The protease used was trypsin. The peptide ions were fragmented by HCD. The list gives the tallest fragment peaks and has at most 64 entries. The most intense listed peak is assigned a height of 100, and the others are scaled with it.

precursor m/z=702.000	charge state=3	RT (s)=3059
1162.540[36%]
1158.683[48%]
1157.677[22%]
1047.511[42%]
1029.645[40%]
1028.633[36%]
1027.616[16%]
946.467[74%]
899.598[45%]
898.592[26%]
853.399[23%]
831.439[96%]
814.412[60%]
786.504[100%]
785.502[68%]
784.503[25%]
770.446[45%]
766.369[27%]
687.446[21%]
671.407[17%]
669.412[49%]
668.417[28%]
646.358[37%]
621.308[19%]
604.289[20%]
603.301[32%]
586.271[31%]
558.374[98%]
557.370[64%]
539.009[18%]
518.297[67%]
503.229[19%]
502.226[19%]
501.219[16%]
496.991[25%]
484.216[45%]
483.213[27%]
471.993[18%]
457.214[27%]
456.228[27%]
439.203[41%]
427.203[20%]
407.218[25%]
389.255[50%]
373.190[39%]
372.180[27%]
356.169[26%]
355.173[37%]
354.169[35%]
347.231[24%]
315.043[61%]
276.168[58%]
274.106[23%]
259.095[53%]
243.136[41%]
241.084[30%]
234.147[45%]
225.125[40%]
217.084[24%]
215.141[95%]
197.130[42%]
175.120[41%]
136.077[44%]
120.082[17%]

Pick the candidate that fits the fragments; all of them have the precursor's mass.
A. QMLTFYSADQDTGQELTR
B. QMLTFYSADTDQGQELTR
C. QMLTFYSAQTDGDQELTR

B. A count of matched b and y ions gives 9 for A, 11 for B and 8 for C.

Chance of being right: 99%
Explained peaks: imm(F) = 120.08, imm(Y) = 136.08, y1 = 175.12, int SAD = 274.11, y2 = 276.17, b3-NH3 = 356.17, b3 = 373.19, y3 = 389.26, y7-H2O(2+) = 407.22, b4-H2O = 456.23, b4-NH3 = 457.21, y4 = 518.30, b5-H2O = 603.30, b5-NH3 = 604.29, b5 = 621.31, y5 = 646.36, b6-H2O = 766.37, y7-NH3 = 814.41, y7 = 831.44, b7-H2O = 853.40, y8 = 946.47, y9 = 1047.51, y10 = 1162.54